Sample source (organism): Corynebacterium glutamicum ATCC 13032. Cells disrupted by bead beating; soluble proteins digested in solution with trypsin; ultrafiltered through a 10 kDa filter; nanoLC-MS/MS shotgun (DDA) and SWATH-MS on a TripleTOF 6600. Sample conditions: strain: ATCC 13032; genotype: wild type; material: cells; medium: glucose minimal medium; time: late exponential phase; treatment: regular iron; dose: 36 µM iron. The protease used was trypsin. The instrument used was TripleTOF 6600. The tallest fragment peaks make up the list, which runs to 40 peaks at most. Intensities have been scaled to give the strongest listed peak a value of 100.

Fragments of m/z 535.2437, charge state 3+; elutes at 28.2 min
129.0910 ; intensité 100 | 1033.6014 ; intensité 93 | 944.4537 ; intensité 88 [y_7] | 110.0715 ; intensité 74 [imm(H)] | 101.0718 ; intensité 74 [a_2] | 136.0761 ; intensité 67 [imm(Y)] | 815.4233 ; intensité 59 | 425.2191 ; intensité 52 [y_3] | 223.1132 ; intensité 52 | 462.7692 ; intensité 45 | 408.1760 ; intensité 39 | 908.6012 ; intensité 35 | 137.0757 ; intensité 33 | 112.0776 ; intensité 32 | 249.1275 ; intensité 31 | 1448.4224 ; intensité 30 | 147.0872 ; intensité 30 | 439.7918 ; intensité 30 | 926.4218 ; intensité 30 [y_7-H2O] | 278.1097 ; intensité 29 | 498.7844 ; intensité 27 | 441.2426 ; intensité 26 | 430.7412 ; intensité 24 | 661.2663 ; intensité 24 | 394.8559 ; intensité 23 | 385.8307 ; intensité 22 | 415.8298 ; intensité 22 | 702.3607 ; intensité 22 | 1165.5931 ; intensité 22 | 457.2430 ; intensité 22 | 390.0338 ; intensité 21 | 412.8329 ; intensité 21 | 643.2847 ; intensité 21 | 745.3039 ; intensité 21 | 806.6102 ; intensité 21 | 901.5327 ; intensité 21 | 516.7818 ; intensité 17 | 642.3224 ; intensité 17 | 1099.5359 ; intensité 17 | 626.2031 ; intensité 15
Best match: GASYGSHENYLYSR - tentative, 60%
Neutral mass: 1602.709 Da